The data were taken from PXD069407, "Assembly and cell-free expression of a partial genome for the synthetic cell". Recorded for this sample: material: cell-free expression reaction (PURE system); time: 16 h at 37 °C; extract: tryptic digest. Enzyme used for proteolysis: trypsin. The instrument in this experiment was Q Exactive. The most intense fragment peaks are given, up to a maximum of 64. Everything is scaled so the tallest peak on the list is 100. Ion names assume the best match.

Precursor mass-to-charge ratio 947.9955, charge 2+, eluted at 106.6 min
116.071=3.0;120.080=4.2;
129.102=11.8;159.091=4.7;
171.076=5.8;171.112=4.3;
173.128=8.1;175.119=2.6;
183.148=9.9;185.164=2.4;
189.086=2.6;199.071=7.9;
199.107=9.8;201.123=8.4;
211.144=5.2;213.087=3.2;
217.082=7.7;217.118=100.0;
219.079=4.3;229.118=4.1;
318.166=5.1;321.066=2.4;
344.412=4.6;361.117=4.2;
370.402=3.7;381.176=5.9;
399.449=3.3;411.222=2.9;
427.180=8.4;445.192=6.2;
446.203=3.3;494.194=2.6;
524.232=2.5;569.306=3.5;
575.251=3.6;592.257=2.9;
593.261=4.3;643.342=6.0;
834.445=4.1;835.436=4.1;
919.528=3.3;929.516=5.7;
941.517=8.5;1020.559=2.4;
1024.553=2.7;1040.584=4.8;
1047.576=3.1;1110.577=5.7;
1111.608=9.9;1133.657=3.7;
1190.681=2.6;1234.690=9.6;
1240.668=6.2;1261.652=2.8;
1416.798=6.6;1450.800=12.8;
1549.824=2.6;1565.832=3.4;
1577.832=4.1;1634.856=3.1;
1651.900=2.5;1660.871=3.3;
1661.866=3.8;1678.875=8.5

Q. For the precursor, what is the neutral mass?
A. M = (m/z − 1.00728) × 2 = 1893.976 Da.

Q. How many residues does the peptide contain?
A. 17 residues.

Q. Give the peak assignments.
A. 217.118 is y2 | 318.166 is y3 | 941.517 is y8 | 1040.584 is y9 | 1240.668 is y11 | 1450.800 is y13 | 1565.832 is y14 | 217.082 is b2 | 445.192 is b4 | 1110.577 is b10 | 1577.832 is b14 | 1678.875 is b15 | 199.107 is y2-H2O | 199.071 is b2-H2O | 427.180 is b4-H2O | 524.232 is b5-H2O | 1261.652 is b12-NH3 | 1660.871 is b15-H2O | 1661.866 is b15-NH3 | 189.086 is a2 | 171.112 is internal AV | 173.128 is internal SI-CO | 183.148 is internal PI-CO | 201.123 is internal SI | 211.144 is internal PI | 213.087 is internal DP | 229.118 is internal ID | 411.222 is internal PIEA | 569.306 is internal PAWLT | 159.091 is imm(W)

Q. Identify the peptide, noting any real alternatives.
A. ESIDPIEAVRPAWLTPT
Confidence: near certain
Alternatives: -

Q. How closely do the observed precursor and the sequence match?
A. Theory gives m/z 947.9991; the error is then -3.8 ppm.

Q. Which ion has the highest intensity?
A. The peak at m/z 217.118 is the ion y2, which here means the last 2 residues (PT), charge 1+.